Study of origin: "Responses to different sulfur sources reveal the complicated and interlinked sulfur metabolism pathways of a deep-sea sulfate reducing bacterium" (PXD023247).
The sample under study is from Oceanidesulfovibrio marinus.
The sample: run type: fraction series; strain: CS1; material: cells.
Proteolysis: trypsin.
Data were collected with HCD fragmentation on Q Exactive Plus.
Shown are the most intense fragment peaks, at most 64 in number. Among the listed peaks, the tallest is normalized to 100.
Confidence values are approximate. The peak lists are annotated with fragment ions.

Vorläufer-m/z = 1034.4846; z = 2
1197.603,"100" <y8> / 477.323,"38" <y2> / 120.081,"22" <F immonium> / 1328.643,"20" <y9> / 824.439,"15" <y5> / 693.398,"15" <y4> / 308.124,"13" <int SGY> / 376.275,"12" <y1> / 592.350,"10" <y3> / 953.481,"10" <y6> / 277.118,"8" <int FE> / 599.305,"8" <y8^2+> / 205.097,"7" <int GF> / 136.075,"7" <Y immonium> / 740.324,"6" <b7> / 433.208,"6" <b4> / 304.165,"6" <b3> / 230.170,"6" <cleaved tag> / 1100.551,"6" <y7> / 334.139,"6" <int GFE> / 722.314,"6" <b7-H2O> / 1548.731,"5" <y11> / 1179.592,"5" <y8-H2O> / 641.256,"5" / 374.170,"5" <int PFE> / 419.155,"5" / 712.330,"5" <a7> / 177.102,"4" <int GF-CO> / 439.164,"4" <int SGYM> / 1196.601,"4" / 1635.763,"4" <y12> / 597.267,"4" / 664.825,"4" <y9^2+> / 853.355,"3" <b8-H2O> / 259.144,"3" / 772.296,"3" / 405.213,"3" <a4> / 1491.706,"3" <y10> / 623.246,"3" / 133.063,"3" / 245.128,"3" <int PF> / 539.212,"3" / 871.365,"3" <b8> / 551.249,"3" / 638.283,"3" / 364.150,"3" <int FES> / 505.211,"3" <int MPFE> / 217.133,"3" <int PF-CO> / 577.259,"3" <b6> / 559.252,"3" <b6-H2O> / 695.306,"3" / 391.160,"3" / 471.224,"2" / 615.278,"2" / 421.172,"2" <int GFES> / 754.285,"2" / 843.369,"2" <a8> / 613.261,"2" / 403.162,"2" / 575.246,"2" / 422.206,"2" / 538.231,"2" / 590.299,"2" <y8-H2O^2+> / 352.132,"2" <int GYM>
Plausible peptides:
#1 VGFESGYMPFEMTDTK(tmt) 99%
Modifications: a TMT 6/10/11-plex tag on K16 | Molecular formula: C90[13C]4H139N18[15N]O29S2 | Calculated monoisotopic mass: 2066.9532 Da | Mass error: +0.7 ppm | Protein: Amino acid ABC transporter substrate-binding protein (DQK91_19230, A0A6P1ZBH2) | Measured neutral mass: 2066.955 Da | Stretches of unproven order: V1-F3